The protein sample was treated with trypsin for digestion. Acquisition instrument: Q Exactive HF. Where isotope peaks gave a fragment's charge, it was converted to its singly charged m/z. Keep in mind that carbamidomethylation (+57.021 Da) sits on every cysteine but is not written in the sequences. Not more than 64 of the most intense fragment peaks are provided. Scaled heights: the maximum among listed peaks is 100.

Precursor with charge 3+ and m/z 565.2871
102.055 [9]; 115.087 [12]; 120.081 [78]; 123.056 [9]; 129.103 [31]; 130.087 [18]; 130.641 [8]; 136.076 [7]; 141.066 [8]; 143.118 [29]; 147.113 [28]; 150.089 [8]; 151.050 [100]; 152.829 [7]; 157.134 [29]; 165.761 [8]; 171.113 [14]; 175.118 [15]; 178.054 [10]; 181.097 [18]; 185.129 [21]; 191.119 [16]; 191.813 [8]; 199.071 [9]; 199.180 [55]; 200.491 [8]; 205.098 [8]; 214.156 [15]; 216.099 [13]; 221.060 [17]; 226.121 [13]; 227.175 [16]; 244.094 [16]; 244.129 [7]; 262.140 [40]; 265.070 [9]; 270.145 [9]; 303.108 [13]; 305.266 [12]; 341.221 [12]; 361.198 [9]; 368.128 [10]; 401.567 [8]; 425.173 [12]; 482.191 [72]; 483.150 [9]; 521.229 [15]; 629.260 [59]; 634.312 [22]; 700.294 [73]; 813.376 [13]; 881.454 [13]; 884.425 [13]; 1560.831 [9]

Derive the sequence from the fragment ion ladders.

The uncharged mass of the precursor at m/z 565.2871 (3+) is 1692.839 Da.

y ions, from the C-terminus, starting at water plus a proton (19.018):
y1 147.113: +128.095 = K
y2 262.140: +115.027 = D
y3 425.173: +163.033 = M(+31.99)
y4 482.191: +57.018 = G
y5 629.260: +147.069 = F
y6 700.294: +71.034 = A
y7 813.376: +113.082 = L/I
y8 884.425: +71.049 = A
What remains between the final y ion and the whole peptide (MH+)? 809.42 = residues left unassigned

b fragments, read from the N-terminus, starting with one proton (1.007):
b2 227.175: +226.168 = a gap consistent with L/I + L/I
b3 341.221: +114.046 = N

From b 341.221, y 884.425 and the neutral mass: 469.21 = residues left unassigned

These steps get as far as [226.168 Da]N[469.21 Da]ALAFGM[+31.9898]DK, leaving the gaps open. Leu and Ile weigh the same, so both are written L.

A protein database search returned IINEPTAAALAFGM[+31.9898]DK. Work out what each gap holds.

The gap of 226.168 is II, calculated 226.168.
The gap of 469.21 is EPTAA, calculated 469.217.
The whole peptide comes to 1692.839 Da, against 1692.839 measured.

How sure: probable
Matched peaks:
147.113,y1
262.140,y2
425.173,y3
482.191,y4
629.260,y5
700.294,y6
813.376,y7
884.425,y8
227.175,b2
341.221,b3
129.103,y1-H2O
130.087,y1-NH3
244.129,y2-H2O
199.180,a2
157.134,internal AL-CO
185.129,internal AL
205.098,internal FG
216.099,internal NE-CO
221.060,internal GM[+31.9898]
244.094,internal NE
270.145,internal PTA
368.128,internal FGM[+31.9898]
102.055,immonium E
120.081,immonium F